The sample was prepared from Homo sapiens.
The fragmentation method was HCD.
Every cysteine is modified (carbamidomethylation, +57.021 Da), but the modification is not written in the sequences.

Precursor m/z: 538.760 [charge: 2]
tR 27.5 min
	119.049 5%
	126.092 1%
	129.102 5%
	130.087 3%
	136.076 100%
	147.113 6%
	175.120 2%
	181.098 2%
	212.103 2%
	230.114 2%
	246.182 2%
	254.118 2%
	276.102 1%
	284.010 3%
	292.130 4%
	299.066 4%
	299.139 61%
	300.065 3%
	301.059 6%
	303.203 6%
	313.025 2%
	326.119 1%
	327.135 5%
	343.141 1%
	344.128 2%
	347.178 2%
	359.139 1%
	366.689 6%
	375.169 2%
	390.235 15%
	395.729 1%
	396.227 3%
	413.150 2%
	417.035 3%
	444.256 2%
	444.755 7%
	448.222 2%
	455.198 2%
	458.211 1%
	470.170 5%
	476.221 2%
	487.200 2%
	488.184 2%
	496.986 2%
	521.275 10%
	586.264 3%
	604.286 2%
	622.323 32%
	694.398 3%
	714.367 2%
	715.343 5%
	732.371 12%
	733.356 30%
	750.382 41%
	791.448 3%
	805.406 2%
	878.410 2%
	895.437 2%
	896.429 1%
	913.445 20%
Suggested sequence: YYQTMSGVK
P(correct): 99%
Mods: none
Formula: C48H73N11O15S
Calculated mass: 1075.5008 Da
Cleavages seen: 8 of 8
Organism: Homo sapiens
Measured neutral mass: 1075.505 Da
Fragment annotation: 147.113: y1 | 246.182: y2 | 303.203: y3 | 390.235: y4 | 521.275: y5 | 622.323: y6 | 750.382: y7 | 913.445: y8 | 327.135: b2 | 129.102: y1-H2O | 130.087: y1-NH3 | 732.371: y7-H2O | 733.356: y7-NH3 | 366.689: y7-H2O++ | 895.437: y8-H2O | 448.222: y8-H2O++ | 299.139: a2 | 212.103: int. QT-H2O | 230.114: int. QT | 276.102: int. MSG | 292.130: int. YQ | 375.169: int. MSGV | 136.076: immonium Y